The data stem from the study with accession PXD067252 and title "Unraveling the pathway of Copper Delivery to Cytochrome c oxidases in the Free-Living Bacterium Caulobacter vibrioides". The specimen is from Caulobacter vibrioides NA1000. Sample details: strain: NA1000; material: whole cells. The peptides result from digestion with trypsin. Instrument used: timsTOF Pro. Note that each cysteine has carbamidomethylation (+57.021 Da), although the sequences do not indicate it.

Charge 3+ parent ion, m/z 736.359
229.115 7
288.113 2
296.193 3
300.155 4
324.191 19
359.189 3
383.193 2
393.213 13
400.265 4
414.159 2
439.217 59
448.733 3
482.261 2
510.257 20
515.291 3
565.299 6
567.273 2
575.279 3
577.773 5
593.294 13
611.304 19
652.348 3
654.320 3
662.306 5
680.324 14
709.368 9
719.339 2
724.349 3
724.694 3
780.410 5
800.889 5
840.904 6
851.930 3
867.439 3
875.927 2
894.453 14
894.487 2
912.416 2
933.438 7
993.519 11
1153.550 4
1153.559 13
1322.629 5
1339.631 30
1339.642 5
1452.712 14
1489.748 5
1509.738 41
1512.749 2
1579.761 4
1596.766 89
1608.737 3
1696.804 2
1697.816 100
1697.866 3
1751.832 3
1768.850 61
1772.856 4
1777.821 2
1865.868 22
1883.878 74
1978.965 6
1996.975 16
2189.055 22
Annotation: 229.115: b2; 300.155: int. LDA; 324.191: b3-H2O; 383.193: int. LDAT[-18.0106]; 400.265: y3; 439.217: b4-H2O; 510.257: b5-H2O; 515.291: y4; 593.294: b6-H2O; 611.304: b6; 652.348: y5; 680.324: b7-H2O; 709.368: y6; 780.410: y7; 875.927: y16^2+; 894.453: y8; 933.438: y17^2+; 993.519: y9; 1153.550: y10; 1339.631: y11; 1452.712: y12; 1509.738: y13; 1596.766: y14; 1865.868: y17; 1978.965: y18
Interpretation: EVLDAT[-18.0106]SGLWCVNAGHDRPK, moderate, 75% / EVLD[-18.0106]ATSGLWCVNAGHDRPK, very weak, 10%
The fragments leave the site open.
Taxon: Caulobacter vibrioides